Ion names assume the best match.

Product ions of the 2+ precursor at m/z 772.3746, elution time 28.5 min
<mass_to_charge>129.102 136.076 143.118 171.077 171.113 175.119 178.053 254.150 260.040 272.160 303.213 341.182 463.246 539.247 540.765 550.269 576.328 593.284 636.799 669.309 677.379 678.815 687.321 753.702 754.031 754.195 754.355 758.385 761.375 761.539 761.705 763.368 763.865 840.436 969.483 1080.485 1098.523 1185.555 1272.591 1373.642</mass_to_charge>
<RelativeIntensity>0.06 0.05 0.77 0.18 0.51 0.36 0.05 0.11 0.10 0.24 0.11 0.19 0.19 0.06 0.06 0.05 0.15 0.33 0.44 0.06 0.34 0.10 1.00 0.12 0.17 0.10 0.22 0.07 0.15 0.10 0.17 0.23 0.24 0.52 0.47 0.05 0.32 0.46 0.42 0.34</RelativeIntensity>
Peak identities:
y1 +R: 175.119
y2 +K: 303.213
y3 +C[Carbamidomethyl]: 463.246
y4 +L: 576.328
y5 +T: 677.379
y6 +Y: 840.436
y7 +E: 969.483
y8 +E: 1098.523
y9 +S: 1185.555
y9++: 593.284
y10 +S: 1272.591
y10++: 636.799
y11 +T: 1373.642
y11++: 687.321
b2 +GI: 171.113
b3 +T: 272.160
y8-H2O++: 540.765
y11-NH3++: 678.815
b3-H2O: 254.150
b4-H2O: 341.182
a2: 143.118
precursor-H2O++: 763.368
precursor-NH3++: 763.865
Imm-Y: 136.076
Candidate sequences: {"GITSSEEYTLC[Carbamidomethyl]KR": 0.99}
Modified residues: carbamidomethylation on C11
Calculated monoisotopic mass: 1542.7348 Da
Precursor error: -0.1 ppm
Share of listed intensity explained: 82%
Protein's organism: Homo sapiens
Neutral mass: 1542.735 Da
Order taken from the database: G1-I2

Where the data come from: In terms of species, the sample is from Homo sapiens. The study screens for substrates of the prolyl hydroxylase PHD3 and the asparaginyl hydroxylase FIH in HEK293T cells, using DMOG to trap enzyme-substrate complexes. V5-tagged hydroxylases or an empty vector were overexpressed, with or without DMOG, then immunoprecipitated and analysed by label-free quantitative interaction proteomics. Sample conditions: strain: HEK293T; medium: DMEM with 10% fetal calf serum and 2 mM glutamine; method: Q Exactive, HCD, label-free. The proteins had been digested by trypsin. Ion dissociation was performed by HCD.